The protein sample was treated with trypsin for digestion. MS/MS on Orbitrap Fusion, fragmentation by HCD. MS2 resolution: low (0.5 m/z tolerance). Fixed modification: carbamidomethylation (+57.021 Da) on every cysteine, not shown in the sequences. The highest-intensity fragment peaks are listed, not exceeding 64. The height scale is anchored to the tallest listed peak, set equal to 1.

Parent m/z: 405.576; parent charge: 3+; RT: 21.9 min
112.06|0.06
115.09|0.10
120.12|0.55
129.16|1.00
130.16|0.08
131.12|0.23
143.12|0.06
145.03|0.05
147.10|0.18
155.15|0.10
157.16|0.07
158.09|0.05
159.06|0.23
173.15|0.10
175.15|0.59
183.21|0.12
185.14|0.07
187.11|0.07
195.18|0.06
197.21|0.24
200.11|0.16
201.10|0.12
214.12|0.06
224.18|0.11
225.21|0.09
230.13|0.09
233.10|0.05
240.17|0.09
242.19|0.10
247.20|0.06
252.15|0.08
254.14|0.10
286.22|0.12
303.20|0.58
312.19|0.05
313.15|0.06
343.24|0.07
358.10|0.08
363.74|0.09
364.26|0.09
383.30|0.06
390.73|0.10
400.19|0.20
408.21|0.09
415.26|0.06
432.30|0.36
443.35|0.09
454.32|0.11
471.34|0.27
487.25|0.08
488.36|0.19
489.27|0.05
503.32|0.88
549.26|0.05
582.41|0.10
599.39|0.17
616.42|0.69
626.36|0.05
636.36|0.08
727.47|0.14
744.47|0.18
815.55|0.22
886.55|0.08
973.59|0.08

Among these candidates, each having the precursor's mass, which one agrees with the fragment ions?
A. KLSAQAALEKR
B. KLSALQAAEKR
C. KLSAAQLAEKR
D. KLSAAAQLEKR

Final answer: C, KLSAAQLAEKR. b and y ions matched in the spectrum: 14 for A, 14 for B, 18 for C and 14 for D.

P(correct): 99%
Peak labels: y1-H2O at 157.16 | y1 at 175.15 | b2-H2O at 224.18 | b2 at 242.19 | y4++ at 252.15 | y2-NH3 at 286.22 | y2 at 303.20 | b3-NH3 at 312.19 | y6-H2O++ at 363.74 | y7++ at 408.21 | y3-NH3 at 415.26 | y3 at 432.30 | b5-NH3 at 454.32 | b5 at 471.34 | y9++ at 487.25 | y4 at 503.32 | b6 at 599.39 | y5 at 616.42 | y6-NH3 at 727.47 | y6 at 744.47 | y7 at 815.55 | y8 at 886.55 | y9 at 973.59